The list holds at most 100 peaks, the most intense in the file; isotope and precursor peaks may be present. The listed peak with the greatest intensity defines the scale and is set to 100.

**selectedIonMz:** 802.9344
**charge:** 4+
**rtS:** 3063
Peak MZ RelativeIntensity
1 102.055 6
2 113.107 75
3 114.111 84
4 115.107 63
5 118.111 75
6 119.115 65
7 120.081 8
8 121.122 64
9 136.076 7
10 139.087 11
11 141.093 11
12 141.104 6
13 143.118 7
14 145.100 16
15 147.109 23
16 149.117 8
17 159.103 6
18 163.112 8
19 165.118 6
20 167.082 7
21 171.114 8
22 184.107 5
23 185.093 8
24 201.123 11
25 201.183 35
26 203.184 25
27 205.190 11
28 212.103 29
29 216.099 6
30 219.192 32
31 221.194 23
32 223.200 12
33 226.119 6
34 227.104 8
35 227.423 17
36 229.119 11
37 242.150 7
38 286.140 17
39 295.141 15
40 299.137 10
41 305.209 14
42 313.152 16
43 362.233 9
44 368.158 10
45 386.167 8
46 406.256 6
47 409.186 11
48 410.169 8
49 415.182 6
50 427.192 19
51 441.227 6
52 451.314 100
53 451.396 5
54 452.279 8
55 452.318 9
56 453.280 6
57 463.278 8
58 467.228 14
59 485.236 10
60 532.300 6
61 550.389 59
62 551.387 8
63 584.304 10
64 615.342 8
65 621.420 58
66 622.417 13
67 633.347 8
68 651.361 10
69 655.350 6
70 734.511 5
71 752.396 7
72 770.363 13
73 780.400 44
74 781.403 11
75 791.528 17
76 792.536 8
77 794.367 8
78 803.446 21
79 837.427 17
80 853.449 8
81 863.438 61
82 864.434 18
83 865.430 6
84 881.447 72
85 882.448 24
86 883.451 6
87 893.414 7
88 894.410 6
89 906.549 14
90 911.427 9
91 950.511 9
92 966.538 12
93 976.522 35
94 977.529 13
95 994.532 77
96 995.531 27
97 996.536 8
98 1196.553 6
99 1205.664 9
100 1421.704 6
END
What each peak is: [(451.314, "y1 +K(itraq8)"), (550.389, "y2 +V"), (621.420, "y3 +A"), (734.511, "y4 +L"), (791.528, "y5 +G"), (906.549, "y6 +N(deam)"), (362.233, "b1 +(itraq8)-G"), (463.278, "b2 +T"), (651.361, "b4 +ST"), (780.400, "b5 +E"), (881.447, "b6 +T"), (994.532, "b7 +I"), (532.300, "b3-H2O"), (633.347, "b4-H2O"), (863.438, "b6-H2O"), (976.522, "b7-H2O"), (853.449, "a6"), (966.538, "a7"), (143.118, "int. VA-CO"), (167.082, "int. PS-H2O"), (171.114, "int. VA"), (184.107, "int. PN-CO"), (185.093, "int. PS"), (201.123, "int. DL-CO"), (212.103, "int. PN"), (216.099, "int. NT"), (229.119, "int. DL"), (242.150, "int. GLA"), (286.140, "int. VAD"), (295.141, "int. PNT-H2O"), (313.152, "int. PNT"), (386.167, "int. PSGGS"), (415.182, "int. ADLN(deam)"), (427.192, "int. PNTN"), (485.236, "int. PSGGSV"), (102.055, "imm(E)"), (305.209, "tag ion"), (113.107, "reporter"), (114.111, "reporter"), (115.107, "reporter"), (118.111, "reporter"), (119.115, "reporter"), (121.122, "reporter"), (452.318, "y1 13C"), (781.403, "b5 13C"), (792.536, "y5 13C"), (864.434, "b6-H2O 13C"), (865.430, "b6-H2O 13C2"), (882.448, "b6 13C"), (883.451, "b6 13C2"), (977.529, "b7-H2O 13C"), (995.531, "b7 13C"), (996.536, "b7 13C2")]
Peptide: (itraq8)-GTSTETIPNTNPSGGSVVADLN(deam)GLAVK(itraq8) - fairly high
Modified residues: an iTRAQ 8-plex tag on the N-terminus, deamidation on N22 and an iTRAQ 8-plex tag on K27
Error: +0.0 ppm
Intensity explained: 72%
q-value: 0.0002
Measured neutral mass: 3207.708 Da

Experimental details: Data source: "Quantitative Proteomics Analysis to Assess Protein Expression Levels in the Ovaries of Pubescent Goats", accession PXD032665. Taxonomy: Capra hircus. Protease for the digest: trypsin. What were the spectra measured on? Q Exactive HF.